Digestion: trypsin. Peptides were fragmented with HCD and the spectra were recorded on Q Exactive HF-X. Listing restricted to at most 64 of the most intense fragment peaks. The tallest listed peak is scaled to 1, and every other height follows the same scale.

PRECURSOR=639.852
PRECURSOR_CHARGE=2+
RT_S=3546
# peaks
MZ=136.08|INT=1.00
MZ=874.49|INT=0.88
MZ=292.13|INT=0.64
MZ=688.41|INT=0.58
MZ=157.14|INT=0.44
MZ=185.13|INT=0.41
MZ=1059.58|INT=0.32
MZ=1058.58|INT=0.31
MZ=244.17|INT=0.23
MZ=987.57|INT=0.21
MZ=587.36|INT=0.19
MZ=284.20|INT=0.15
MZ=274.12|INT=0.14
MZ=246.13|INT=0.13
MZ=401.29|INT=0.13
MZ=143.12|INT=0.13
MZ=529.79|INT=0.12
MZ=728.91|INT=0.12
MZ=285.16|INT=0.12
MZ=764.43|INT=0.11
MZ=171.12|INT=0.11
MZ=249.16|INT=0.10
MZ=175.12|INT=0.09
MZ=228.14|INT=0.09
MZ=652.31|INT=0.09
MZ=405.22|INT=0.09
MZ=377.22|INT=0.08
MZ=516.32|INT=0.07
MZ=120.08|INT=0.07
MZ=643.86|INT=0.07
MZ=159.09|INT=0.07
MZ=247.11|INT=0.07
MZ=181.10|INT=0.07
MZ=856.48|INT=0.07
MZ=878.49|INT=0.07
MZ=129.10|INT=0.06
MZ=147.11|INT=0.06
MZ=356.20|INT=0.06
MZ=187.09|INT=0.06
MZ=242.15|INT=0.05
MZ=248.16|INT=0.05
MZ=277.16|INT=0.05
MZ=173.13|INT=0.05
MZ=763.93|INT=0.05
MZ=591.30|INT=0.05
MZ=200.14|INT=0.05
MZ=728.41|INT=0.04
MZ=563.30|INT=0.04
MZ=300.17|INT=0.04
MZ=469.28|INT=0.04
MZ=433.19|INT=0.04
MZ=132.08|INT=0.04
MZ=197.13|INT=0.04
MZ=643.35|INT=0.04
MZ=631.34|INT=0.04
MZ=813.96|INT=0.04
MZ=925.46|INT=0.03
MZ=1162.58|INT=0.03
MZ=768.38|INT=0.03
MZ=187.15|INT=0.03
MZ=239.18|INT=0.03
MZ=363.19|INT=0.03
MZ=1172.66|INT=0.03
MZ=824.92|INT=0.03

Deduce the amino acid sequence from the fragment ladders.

Precursor: m/z 639.852; charge: 2+; neutral mass: 1277.689 Da.

In the y series, reading runs from the C-terminus and begins at water plus a proton (19.018):
y1 175.12: +156.10 = R
y3 401.29: +226.17 = possibly L/I + L/I
y4 516.32: +115.03 = D
y5 587.36: +71.04 = A
y6 688.41: +101.05 = T
y7 874.49: +186.08 = W
y8 987.57: +113.08 = L/I
From the last y ion to the intact peptide (MH+): 291.13 = maybe Q + Y; order not shown

The b-ion series, read from the N-terminus, with a start of 1.007 (one proton):
b ion 292.13: +291.12 = maybe Q + Y; order not shown
b ion 405.22: +113.09 = L/I
b ion 591.30: +186.08 = W

Result: <gap 291.12>LWTAD<gap 226.17>R, incomplete where a mass is shown. Each L may be isoleucine.

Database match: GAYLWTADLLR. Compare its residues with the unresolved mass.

The gap of 291.12 is GAY, calculated 291.122.
The gap of 226.17 is LL, calculated 226.168.
Its calculated mass is 1277.677 Da, and the precursor gives 1277.689.

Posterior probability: 0.99
What each peak is:
175.12,y1 +R
401.29,y3 +LL
516.32,y4 +D
587.36,y5 +A
688.41,y6 +T
874.49,y7 +W
987.57,y8 +L
292.13,b3 +GAY
405.22,b4 +L
591.30,b5 +W
856.48,y7-H2O
274.12,b3-H2O
377.22,a4
563.30,a5
631.34,prec-NH3++
249.16,internal-YL-CO
277.16,internal-YL
300.17,internal-LW
136.08,imm(Y)
159.09,imm(W)